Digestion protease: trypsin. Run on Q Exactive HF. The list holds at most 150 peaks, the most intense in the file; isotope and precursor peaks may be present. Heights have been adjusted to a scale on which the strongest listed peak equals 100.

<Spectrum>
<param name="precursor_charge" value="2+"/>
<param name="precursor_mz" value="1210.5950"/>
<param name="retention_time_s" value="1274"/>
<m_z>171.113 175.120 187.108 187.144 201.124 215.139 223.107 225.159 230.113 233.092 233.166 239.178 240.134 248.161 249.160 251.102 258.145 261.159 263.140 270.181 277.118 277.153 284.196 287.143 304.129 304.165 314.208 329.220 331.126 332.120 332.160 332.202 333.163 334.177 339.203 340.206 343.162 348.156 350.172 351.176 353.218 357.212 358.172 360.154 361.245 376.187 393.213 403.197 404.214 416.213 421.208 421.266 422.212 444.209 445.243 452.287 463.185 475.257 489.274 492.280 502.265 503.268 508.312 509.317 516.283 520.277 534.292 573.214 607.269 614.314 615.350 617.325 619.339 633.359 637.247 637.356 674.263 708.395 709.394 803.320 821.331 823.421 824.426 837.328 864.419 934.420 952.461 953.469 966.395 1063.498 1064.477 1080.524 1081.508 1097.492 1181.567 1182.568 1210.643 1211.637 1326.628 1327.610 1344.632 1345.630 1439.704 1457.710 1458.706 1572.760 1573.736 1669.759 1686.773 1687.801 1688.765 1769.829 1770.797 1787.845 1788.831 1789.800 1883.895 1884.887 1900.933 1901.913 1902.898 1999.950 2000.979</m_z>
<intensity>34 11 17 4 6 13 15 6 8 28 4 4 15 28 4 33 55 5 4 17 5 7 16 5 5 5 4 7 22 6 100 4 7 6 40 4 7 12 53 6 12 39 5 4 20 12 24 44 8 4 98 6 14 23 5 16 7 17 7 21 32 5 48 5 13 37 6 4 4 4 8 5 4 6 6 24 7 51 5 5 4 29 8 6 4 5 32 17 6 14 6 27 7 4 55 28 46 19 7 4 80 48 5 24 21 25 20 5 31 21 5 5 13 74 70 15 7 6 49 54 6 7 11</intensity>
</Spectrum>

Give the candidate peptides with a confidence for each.
YSVAVITNDIYTQEDAEFLTK (confidence 99%)

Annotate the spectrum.
b3-H2O 332.160, b4 421.208, y11 1344.632, y15 1787.845, y10 1181.567, SVA internal 258.145, b3 350.172, y6 708.395, y16 1900.933, y11 13C 1345.630, y4 508.312, b4-H2O 403.197, SVAV internal 357.212, b5 520.277, VA internal 171.113, b2 251.102, b5-H2O 502.265, y8 952.461, y14 1686.773, y7 823.421, y2 248.161, y10 13C 1182.568, b2-H2O 233.092, y9 1080.524, y13 1572.760, y12 1457.710, a4 393.213, y5 637.356, ITND internal 444.209, TND internal 331.126, a5 492.280, y12 13C 1458.706, y3 361.245, VAV internal 270.181, y8 13C 953.469, SV internal 187.108, AVI internal 284.196, SVA-H2O internal 240.134, a2 223.107, b4 13C 422.212, y9-NH3 1063.498, y15-NH3 1770.797, IT internal 215.139, AEF internal 348.156, b6-H2O 615.350, y7 13C 824.426, TQ internal 230.113, y16-NH3 1883.895, b3-H2O 13C 333.163, DAEF internal 463.185, IY internal 277.153, y11-H2O 1326.628, NDI internal 343.162, y16-NH3 13C 1884.887, b6 633.359, b3 13C 351.176, EF internal 277.118, b5-H2O 13C 503.268, y4 13C 509.317, y6 13C 709.394, y14-NH3 1669.759, FL internal 261.159, y12-H2O 1439.704, y15-H2O 1769.829, y11-NH3 1327.610, IT-CO internal 187.144, y5-H2O 619.339, VIT internal 314.208, FL-CO internal 233.166, IY-CO internal 249.160